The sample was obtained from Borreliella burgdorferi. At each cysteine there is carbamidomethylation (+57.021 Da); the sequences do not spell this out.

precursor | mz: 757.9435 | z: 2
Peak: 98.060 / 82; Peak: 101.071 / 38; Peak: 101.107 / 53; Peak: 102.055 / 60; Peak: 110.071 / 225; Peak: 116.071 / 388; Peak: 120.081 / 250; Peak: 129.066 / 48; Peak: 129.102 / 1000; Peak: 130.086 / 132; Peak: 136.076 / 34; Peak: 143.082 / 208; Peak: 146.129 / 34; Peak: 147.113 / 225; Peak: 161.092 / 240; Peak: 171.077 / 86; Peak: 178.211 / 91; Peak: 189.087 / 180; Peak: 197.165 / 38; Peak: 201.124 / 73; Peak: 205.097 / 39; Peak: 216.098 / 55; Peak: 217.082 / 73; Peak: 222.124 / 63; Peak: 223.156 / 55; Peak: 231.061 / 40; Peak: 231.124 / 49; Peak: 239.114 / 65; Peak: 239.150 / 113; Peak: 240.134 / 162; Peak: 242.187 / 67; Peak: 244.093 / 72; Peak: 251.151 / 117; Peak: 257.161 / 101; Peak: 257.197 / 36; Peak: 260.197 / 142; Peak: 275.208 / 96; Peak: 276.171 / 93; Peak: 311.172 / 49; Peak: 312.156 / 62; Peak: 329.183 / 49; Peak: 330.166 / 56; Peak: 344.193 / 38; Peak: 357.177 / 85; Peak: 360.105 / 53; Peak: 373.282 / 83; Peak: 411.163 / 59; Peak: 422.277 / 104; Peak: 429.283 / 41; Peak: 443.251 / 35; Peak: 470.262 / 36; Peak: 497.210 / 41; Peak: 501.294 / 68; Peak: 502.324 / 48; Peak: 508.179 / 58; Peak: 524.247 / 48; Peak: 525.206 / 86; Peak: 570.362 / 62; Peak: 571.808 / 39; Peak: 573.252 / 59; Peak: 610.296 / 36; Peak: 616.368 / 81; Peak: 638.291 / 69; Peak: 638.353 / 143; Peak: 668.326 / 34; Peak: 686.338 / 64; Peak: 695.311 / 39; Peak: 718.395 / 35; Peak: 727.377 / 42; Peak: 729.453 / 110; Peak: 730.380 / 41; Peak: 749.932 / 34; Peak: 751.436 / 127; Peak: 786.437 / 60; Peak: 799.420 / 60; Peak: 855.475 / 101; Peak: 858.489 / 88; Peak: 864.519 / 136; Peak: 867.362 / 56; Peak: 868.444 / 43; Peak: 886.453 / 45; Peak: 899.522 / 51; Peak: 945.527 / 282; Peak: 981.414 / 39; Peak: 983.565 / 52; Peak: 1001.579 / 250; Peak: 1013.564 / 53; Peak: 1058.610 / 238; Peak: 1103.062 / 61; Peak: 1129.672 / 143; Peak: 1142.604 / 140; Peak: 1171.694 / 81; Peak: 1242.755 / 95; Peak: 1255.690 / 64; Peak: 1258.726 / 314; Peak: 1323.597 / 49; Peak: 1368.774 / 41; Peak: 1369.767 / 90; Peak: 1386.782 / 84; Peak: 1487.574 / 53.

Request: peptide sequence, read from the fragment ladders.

Precursor neutral mass is 1513.872 Da (m/z 757.9435, charge state 2+).

The y-ion series, read from the C-terminus, with a start of 19.018 (water plus a proton):
y1 147.113: +128.095 = K
y2 260.197: +113.084 = L/I
y3 373.282: +113.085 = L/I
y4 502.324: +129.042 = a mass that would fit E
y5 616.368: +114.044 = N
y6 729.453: +113.085 = L/I
y7 858.489: +129.036 = E
y8 945.527: +87.038 = S
y9 1058.610: +113.083 = L/I
y10 1171.694: +113.084 = L/I
y11 1258.726: +87.032 = S
y12 1386.782: +128.056 = Q
Between the last y ion and the whole peptide (MH+): 128.10 = K

Start at 1.007 (a proton) and follow the b series from the N-terminus:
b2 257.161: +256.154 = perhaps K + Q (order unknown)
b3 344.193: +87.032 = S
b5 570.362: +226.169 = a mass that would fit L/I + L/I
b7 786.437: +216.075 = perhaps D + T, or E + S (order unknown)
b8 899.522: +113.085 = L/I
b9 1013.564: +114.042 = N
b10 1142.604: +129.040 = a mass that would fit E
b11 1255.690: +113.086 = L/I
b12 1368.774: +113.084 = L/I
MH+ - H2O - last b ion: 128.10 = K

The steps fix KQSLLSELN{129.040}LLK, where a mass stands for residues that they leave open. I and L are not distinguished.

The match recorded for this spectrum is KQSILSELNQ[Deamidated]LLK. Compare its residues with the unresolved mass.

- Q[Deamidated]: calculated 129.043, observed 129.040
Total: 1513.872 Da calculated, 1513.872 Da from the precursor.

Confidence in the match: very high
Peak annotations: 147.113 [y1], 260.197 [y2], 373.282 [y3], 502.324 [y4], 616.368 [y5], 729.453 [y6], 858.489 [y7], 945.527 [y8], 1058.610 [y9], 1171.694 [y10], 1258.726 [y11], 1386.782 [y12], 257.161 [b2], 344.193 [b3], 570.362 [b5], 786.437 [b7], 899.522 [b8], 1013.564 [b9], 1142.604 [b10], 571.808 [b10++], 1255.690 [b11], 1368.774 [b12], 129.102 [y1-H2O], 130.086 [y1-NH3], 242.187 [y2-H2O], 1369.767 [y12-NH3], 239.150 [b2-H2O], 240.134 [b2-NH3], 101.107 [a1], 311.172 [QSI-H2O internal], 312.156 [LSE-H2O internal], 329.183 [QSI internal], 330.166 [LSE internal], 357.177 [ELN internal], 443.251 [ILSE internal], 470.262 [LNQ[Deamidated]L internal], 101.071 [imm Q], 102.055 [imm E]